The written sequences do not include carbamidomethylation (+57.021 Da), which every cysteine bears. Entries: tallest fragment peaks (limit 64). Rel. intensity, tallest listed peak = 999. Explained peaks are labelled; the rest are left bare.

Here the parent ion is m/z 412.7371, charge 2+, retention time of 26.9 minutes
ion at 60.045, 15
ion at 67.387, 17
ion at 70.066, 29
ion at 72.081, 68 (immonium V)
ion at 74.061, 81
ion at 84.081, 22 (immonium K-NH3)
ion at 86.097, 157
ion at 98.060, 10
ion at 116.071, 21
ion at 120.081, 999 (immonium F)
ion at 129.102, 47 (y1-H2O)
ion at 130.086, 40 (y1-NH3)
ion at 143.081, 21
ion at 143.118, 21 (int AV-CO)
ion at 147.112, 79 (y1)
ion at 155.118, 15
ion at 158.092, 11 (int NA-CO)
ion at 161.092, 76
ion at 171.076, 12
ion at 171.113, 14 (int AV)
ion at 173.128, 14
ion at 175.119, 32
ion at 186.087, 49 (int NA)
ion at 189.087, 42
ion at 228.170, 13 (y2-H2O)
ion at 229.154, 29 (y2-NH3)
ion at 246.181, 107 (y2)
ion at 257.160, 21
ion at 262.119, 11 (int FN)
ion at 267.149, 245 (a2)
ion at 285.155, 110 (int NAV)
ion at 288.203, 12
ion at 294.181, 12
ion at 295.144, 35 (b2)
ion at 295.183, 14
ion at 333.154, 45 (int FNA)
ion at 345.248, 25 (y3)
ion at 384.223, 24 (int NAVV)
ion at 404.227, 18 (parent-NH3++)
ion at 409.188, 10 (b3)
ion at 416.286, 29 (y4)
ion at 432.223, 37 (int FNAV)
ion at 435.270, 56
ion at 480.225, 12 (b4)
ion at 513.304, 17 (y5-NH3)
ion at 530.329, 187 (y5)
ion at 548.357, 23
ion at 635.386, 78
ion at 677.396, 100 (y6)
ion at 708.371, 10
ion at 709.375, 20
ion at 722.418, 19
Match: FFNAVVK
Probability correct: 0.99
Modified residues: none | Theoretical neutral mass: 823.4592 Da | Backbone bonds with an ion: 6 of 6 | Source protein: Aromatic amino acid beta-eliminating lyase/threonine aldolase domain-containing protein (NEZAVI_LOCUS5168, A0A9P0EC93) | Species: Nezara viridula | Measured neutral mass: 823.460 Da

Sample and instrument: Taxon: Nezara viridula. Conditions of this sample: material: salivary glands; sex and stage: mature female; extract: soluble protein extract, trypsin digest. Peptides were generated by digestion with trypsin. Data were collected on Q Exactive Plus.